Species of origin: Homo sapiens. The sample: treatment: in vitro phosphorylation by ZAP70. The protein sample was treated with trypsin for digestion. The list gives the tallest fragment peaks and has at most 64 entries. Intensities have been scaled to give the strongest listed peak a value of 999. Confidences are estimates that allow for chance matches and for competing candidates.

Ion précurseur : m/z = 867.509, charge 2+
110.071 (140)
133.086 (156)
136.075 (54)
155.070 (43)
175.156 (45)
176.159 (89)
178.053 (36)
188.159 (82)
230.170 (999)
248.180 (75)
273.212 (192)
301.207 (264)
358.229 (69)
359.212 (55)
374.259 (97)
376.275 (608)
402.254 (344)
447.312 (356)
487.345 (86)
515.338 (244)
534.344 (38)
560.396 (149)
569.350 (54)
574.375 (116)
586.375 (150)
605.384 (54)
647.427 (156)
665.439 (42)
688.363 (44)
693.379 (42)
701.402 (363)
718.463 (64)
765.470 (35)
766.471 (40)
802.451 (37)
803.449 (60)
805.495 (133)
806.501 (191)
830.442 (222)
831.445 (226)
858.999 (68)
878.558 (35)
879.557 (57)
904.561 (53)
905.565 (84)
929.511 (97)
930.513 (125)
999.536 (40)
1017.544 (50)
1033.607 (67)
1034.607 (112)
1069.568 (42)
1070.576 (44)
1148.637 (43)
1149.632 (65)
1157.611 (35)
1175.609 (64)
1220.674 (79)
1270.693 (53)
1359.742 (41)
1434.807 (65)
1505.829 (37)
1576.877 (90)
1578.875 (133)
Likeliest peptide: (tmt)-ATLADEVSASLAK(tmt) [0.99]
Calculated monoisotopic mass: 1732.9977 Da
Cleavages seen: 12 of 12
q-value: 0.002
Protein's organism: Homo sapiens
Termini: one end was not made by the enzyme
Assigned peaks: {"y1": 376.275, "y2": 447.312, "y3": 560.396, "y4": 647.427, "y5": 718.463, "y6": 805.495, "y7": 904.561, "y8": 1033.607, "y9": 1148.637, "b1": 301.207, "b2": 402.254, "b3": 515.338, "b4": 586.375, "b5": 701.402, "b6": 830.442, "b7": 929.511, "b9-H2O": 1069.568, "a1": 273.212, "a2": 374.259, "a3": 487.345, "a6": 802.451, "parent-NH3²⁺": 858.999, "cleaved tag": 230.170, "b6 iso1": 831.445, "b9-H2O iso1": 1070.576}